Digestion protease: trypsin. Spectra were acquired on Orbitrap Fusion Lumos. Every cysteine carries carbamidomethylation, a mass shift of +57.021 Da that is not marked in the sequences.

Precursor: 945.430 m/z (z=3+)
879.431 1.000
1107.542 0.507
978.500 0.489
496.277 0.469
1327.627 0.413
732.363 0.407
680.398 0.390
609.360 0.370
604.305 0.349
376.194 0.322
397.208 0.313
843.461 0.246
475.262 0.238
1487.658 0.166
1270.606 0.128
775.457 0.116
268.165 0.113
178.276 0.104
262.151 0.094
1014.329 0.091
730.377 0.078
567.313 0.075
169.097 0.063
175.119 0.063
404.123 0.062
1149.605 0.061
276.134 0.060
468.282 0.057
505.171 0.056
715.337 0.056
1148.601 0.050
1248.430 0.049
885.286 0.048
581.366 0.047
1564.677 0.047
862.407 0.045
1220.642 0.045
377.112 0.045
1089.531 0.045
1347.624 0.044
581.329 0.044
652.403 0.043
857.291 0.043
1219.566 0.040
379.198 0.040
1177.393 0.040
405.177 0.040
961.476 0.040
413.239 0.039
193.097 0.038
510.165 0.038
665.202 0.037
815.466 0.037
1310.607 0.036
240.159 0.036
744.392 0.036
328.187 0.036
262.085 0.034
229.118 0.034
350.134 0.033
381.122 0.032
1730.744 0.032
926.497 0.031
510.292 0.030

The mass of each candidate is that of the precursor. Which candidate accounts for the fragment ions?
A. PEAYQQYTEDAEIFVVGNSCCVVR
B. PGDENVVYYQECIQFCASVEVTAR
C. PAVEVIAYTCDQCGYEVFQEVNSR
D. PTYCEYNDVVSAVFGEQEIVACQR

Answer C: PAVEVIAYTCDQCGYEVFQEVNSR.

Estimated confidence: 99%
Fragment annotation: 879.431 -> y7; 1107.542 -> y9; 978.500 -> y8; 496.277 -> b5; 1327.627 -> y11; 732.363 -> y6; 680.398 -> b7; 609.360 -> b6; 604.305 -> y5; 376.194 -> y3; 397.208 -> b4; 843.461 -> b8; 475.262 -> y4; 1487.658 -> y12; 1270.606 -> y10; 268.165 -> b3; 262.151 -> y2; 169.097 -> b2; 175.119 -> y1; 404.123 -> int. CDQ; 276.134 -> int. FQ; 468.282 -> a5; 505.171 -> int. TCDQ; 715.337 -> y6-17; 581.366 -> a6; 1564.677 -> b14; 862.407 -> y7-17; 377.112 -> int. TCD; 1089.531 -> y9-18; 1347.624 -> b12; 652.403 -> a7; 1219.566 -> b11; 379.198 -> b4-18; 405.177 -> int. FQE; 961.476 -> y8-17; 413.239 -> int. EVIA; 510.165 -> int. CGYE; 815.466 -> a8; 1310.607 -> y11-17; 328.187 -> int. VEV; 262.085 -> int. TC; 229.118 -> int. VE; 350.134 -> int. GYE; 381.122 -> int. CGY; 1730.744 -> y14; 926.497 -> b9-18